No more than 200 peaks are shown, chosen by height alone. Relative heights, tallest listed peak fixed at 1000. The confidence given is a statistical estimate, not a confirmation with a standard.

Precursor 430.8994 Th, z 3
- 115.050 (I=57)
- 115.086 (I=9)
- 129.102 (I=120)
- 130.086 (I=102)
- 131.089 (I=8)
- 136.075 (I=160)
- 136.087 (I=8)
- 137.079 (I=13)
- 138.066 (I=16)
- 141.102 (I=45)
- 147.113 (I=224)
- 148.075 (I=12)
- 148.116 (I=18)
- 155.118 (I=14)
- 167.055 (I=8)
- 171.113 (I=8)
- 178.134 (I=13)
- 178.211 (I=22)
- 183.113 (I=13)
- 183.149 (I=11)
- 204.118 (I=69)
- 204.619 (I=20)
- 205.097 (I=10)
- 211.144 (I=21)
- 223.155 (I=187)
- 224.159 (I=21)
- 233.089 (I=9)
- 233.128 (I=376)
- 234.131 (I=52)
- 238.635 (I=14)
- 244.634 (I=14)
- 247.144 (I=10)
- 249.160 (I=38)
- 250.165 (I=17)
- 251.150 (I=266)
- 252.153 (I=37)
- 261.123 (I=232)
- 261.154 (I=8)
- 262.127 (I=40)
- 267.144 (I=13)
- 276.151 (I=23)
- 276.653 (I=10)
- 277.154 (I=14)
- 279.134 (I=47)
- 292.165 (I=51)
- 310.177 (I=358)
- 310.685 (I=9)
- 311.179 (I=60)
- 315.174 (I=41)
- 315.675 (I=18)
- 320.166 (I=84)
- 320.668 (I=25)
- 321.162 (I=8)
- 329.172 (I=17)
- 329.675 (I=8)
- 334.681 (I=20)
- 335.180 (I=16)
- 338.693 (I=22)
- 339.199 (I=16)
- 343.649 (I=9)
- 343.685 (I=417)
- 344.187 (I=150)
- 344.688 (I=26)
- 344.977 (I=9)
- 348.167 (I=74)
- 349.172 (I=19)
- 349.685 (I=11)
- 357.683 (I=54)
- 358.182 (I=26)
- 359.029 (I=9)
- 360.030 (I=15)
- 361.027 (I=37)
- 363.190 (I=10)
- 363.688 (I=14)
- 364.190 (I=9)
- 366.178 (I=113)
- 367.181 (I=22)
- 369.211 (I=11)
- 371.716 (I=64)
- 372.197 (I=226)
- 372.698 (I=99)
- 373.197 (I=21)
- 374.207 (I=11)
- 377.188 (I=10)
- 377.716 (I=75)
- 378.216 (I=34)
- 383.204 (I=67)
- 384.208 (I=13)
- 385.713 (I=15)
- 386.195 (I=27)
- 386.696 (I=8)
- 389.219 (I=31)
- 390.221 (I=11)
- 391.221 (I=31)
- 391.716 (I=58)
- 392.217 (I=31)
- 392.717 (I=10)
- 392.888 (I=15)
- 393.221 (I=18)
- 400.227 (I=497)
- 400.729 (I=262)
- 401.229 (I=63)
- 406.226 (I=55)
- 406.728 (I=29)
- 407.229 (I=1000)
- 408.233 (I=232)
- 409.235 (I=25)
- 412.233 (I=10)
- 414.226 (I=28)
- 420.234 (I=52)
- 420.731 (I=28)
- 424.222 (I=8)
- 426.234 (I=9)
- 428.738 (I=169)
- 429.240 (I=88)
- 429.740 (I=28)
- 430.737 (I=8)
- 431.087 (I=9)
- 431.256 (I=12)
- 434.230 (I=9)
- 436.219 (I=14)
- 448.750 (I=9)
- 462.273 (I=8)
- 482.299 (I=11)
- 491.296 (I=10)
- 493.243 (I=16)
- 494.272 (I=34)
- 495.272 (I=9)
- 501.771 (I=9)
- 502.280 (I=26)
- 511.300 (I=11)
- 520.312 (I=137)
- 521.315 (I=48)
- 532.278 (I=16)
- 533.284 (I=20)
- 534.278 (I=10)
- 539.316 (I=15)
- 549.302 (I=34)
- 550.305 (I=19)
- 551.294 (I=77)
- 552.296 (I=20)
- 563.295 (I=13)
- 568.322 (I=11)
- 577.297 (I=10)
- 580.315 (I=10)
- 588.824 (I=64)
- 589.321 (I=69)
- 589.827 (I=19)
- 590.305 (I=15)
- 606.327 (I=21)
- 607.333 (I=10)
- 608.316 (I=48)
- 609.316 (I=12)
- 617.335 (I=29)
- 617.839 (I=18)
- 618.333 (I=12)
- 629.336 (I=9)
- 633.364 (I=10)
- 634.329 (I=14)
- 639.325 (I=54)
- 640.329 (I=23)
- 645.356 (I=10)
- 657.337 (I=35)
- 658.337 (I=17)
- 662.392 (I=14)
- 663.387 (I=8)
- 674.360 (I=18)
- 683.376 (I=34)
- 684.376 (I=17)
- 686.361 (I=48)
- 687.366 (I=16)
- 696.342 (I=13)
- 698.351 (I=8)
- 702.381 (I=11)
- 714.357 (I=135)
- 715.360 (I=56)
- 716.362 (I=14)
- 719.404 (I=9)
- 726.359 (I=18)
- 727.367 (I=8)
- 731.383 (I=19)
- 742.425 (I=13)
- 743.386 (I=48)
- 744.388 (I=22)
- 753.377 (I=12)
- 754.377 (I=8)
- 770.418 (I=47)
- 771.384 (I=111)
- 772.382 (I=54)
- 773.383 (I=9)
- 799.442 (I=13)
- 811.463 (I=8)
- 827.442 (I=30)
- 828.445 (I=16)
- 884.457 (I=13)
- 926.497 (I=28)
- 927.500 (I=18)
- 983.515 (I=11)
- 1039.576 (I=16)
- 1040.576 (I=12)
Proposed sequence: HLDK(+114.04)YIPYK
Conf.: secure, 99%
Modifications: a diglycine remnant of ubiquitin on K4
Share of listed intensity explained: 48%
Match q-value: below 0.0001
Precursor neutral mass: 1289.676 Da
Peak assignments: 147.11 y(1) +K, 310.18 y(2) +Y, 407.23 y(3) +P, 204.12 y(3)^2, 520.31 y(4) +I, 683.38 y(5) +Y, 251.15 b(2) +HL, 366.18 b(3) +D, 608.32 b(4) +K(+114.04), 771.38 b(5) +Y, 386.20 b(5)^2, 884.46 b(6) +I, 129.10 y(1)-H2O, 130.09 y(1)-NH3, 292.17 y(2)-H2O, 389.22 y(3)-H2O, 348.17 b(3)-H2O, 590.31 b(4)-H2O, 377.19 b(5)-H2O^2, 223.16 a(2), 743.39 a(5), 183.15 IP-CO internal, 211.14 IP internal, 233.13 PY-CO internal, 249.16 YI-CO internal, 261.12 PY internal, 277.15 YI internal, 374.21 YIP internal, 136.08 Y immonium, 131.09 y(1)-NH3 M+1, 137.08 Y immonium M+1, 148.12 y(1) M+1, 204.62 y(3)^2 M+1, 224.16 a(2) M+1, 234.13 PY-CO internal M+1, 252.15 b(2) M+1, 262.13 PY internal M+1, 311.18 y(2) M+1, 349.17 b(3)-H2O M+1, 367.18 b(3) M+1, 386.70 b(5)^2 M+1, 390.22 y(3)-H2O M+1, 408.23 y(3) M+1, 409.24 y(3) M+2, 521.32 y(4) M+1, 609.32 b(4) M+1, 684.38 y(5) M+1, 744.39 a(5) M+1, 772.38 b(5) M+1, 773.38 b(5) M+2

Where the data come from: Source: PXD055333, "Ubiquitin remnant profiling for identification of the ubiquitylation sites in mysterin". Sampled organism(s): Homo sapiens. Conditions of this sample: strain: HEK293T; material: cells; genotype: mysterin wild type overexpression; extract: K-ε-GG ubiquitin remnant peptide enrichment. The digesting enzyme was trypsin. Mass spectrometer Orbitrap Fusion Lumos, fragmentation HCD.